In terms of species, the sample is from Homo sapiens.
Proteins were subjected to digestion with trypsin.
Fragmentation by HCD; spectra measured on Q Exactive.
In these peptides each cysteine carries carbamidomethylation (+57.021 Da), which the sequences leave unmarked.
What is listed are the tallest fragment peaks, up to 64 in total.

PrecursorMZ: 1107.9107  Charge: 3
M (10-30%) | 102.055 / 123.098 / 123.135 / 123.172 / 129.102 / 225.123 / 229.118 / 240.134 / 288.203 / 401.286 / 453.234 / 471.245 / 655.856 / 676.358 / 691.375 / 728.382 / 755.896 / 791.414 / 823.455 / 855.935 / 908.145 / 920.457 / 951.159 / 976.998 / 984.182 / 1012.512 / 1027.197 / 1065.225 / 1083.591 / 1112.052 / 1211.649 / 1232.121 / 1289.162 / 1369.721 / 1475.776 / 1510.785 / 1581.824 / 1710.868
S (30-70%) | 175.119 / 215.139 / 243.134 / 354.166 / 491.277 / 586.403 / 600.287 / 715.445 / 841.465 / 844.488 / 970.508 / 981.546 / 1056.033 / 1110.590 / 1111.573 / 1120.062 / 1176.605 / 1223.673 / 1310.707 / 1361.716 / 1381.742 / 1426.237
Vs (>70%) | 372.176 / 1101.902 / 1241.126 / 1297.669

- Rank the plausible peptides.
  * Q(deam)LEVEKLELQSALEEAEASLEHEEGKILR | 0.99

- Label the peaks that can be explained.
  a1 (102.055), y1 (175.119), a2 (215.139), b2-H2O (225.123), internal EV (229.118), b2 (243.134), y2 (288.203), b3-H2O (354.166), b3 (372.176), y3 (401.286), b4-H2O (453.234), b4 (471.245), y8 2+ (491.277), y5 (586.403), b5 (600.287), y11 2+ (655.856), b12-H2O 2+ (676.358), y12 2+ (691.375), y6 (715.445), b6 (728.382), y13 2+ (755.896), y14 2+ (791.414), b7-H2O (823.455), b7 (841.465), y7 (844.488), y15 2+ (855.935), y16 2+ (920.457), b8 (970.508), y17 2+ (976.998), y8 (981.546), y26 3+ (984.182), y18 2+ (1012.512), y27 3+ (1027.197), y19 2+ (1056.033), b9 (1083.591), p-H2O 3+ (1101.902), y9 (1110.590), y20 2+ (1120.062), y21 2+ (1176.605), b10 (1211.649), y10 (1223.673), y22-H2O 2+ (1232.121), y22 2+ (1241.126), y23-NH3 2+ (1289.162), y23 2+ (1297.669), y11 (1310.707), y24 2+ (1361.716), b12 (1369.721), y12 (1381.742), y25 2+ (1426.237), y26 2+ (1475.776), y13 (1510.785), y14 (1581.824), y15 (1710.868)